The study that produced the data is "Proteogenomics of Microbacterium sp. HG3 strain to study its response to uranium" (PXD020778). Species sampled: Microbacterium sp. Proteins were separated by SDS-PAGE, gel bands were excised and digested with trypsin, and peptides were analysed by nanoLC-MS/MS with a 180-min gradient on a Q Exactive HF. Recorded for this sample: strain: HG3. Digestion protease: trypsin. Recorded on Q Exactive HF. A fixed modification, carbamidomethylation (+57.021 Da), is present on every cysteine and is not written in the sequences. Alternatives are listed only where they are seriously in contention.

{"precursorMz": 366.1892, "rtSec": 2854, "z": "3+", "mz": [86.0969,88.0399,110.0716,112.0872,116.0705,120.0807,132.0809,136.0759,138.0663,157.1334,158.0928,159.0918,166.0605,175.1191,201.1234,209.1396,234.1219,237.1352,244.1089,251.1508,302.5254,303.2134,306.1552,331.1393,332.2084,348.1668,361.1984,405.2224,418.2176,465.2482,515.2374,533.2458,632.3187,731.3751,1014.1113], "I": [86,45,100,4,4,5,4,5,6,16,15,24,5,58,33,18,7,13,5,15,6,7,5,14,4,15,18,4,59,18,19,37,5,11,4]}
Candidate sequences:
#1 DLHVVDGWR | 99%
Formula: C49H73N15O14
Calculated mass: 1095.5461 Da
Precursor error: -0.3 ppm
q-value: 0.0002
Neutral mass: 1095.546 Da
Residues whose order the peaks leave open: D1-H3
Fragment ions: 110.07 = imm. H, 86.10 = imm. L/I, 418.22 = y(3), 175.12 = y(1), 88.04 = a(1), 533.25 = y(4), 201.12 = a(2), 159.09 = imm. W, 515.24 = y(4)-H2O, 361.20 = y(2), 465.25 = b(4), 209.14 = internal HV-CO, 158.09 = y(1)-NH3, 251.15 = internal LH, 348.17 = b(3)-H2O, 237.14 = internal HV, 731.38 = y(6), 244.11 = internal GW, 632.32 = y(5), 112.09 = imm. R-NH3